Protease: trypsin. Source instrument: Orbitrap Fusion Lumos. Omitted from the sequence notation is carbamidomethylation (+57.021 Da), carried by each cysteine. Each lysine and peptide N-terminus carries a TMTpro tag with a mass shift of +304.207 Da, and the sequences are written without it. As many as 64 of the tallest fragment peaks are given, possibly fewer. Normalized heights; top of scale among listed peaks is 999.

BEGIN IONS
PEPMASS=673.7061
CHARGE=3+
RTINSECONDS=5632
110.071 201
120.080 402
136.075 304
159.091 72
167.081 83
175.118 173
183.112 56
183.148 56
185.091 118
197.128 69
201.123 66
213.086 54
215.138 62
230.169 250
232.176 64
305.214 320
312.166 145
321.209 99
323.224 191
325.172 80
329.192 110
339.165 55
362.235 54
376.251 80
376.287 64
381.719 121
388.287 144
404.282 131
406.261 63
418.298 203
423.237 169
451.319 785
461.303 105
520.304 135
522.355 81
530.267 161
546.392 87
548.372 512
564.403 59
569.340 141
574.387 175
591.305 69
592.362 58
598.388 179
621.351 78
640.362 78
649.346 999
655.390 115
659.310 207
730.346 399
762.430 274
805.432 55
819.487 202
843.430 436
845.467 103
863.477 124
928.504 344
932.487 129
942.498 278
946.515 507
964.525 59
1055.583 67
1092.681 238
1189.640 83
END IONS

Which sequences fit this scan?
GSAEITTLVLAENSPGR
Assignment confidence: high
Alternative assignments: none found

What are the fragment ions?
[(175.12, "y1"), (329.19, "y3"), (530.27, "y5"), (659.31, "y6"), (730.35, "y7"), (843.43, "y8"), (942.50, "y9"), (1055.58, "y10"), (362.24, "b1"), (520.30, "b3"), (649.35, "b4"), (762.43, "b5"), (863.48, "b6"), (964.53, "b7"), (312.17, "y3-17"), (845.47, "b6-18"), (946.52, "b7-18"), (621.35, "a4"), (305.21, "intact tag")]

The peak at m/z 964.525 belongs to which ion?
Peak m/z 964.525 -> b7: the first 7 residues (GSAEITT), charge 1+.

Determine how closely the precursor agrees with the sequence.
Compared with the calculated m/z (673.7062), the error amounts to -0.2 ppm.

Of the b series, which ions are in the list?
b1, b3, b4, b5, b6 and b7.

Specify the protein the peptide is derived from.
Structural maintenance of chromosomes flexible hinge domain-containing protein 1 (Smchd1, Q6P5D8), residues 1569 to 1585.